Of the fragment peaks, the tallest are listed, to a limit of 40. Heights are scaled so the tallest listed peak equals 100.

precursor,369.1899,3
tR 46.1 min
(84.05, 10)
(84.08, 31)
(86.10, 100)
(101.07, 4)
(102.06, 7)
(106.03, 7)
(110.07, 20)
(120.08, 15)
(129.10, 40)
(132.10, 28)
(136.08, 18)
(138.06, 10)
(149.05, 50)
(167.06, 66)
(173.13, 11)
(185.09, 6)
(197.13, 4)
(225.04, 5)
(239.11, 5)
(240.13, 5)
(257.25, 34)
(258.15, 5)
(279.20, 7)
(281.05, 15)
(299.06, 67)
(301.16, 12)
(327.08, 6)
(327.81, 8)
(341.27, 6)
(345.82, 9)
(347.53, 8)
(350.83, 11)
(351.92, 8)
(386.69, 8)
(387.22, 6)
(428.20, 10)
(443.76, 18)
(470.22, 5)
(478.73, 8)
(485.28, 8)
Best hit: KEEFTHTTL (probable)
Modified residues: none
Mass error: +2.5 ppm
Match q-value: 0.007
Species: Homo sapiens
Residues whose order the peaks leave open: K1-E2, E3-H6
Fragment matches: 84.05 = imm. E-H2O | 84.08 = imm. K-NH3 | 86.10 = imm. L/I | 102.06 = imm. E | 110.07 = imm. H | 120.08 = imm. F | 132.10 = y1 | 185.09 = b3-H2O(2+) | 240.13 = b2-H2O | 258.15 = b2 | 386.69 = b6(2+) | 428.20 = b7-H2O(2+) | 478.73 = b8-H2O(2+)

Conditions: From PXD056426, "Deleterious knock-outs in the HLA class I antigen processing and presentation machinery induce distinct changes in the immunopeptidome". Taxon: Homo sapiens. Experimental condition: strain: HAP1; material: cultured cells; extract: HLA class I immunopeptides (W6/32 immunoprecipitation). Digestion protocol: none (no protease). Measured on Q Exactive HF (HCD).